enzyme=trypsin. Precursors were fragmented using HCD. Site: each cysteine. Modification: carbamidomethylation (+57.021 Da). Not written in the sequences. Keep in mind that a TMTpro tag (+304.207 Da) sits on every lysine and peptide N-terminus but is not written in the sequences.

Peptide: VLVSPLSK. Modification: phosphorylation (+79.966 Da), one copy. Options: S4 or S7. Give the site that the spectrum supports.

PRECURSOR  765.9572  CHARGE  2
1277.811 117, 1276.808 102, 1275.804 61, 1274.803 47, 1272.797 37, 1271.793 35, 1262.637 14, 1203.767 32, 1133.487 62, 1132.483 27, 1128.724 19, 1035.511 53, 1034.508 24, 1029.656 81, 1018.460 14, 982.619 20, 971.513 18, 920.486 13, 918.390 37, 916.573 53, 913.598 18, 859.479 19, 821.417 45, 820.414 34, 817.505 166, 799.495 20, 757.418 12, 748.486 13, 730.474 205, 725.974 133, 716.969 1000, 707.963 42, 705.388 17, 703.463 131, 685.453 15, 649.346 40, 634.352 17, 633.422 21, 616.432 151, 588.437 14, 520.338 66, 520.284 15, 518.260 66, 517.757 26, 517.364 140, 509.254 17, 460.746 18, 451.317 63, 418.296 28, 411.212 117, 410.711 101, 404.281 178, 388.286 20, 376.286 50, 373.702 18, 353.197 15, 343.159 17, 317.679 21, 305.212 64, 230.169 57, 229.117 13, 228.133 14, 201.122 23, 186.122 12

Evidence: b4 at 703.463 and b6 at 913.598. Fits S7. Does not fit S4. The modified residue is S7: VLVSPLS[Phospho]K.

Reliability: confident, 99%
Ions assigned: 305.21: whole tag, 376.29: a1, 404.28: b1, 451.32: y1, 517.36: b2, 520.34: y2-H3PO4, 588.44: a3, 616.43: b3, 633.42: y3-H3PO4, 685.45: b4-H2O, 703.46: b4, 716.97: p-H3PO4(2+), 730.47: y4-H3PO4, 817.51: y5-H3PO4, 913.60: b6, 916.57: y6-H3PO4, 982.62: b7-H3PO4, 1029.66: y7-H3PO4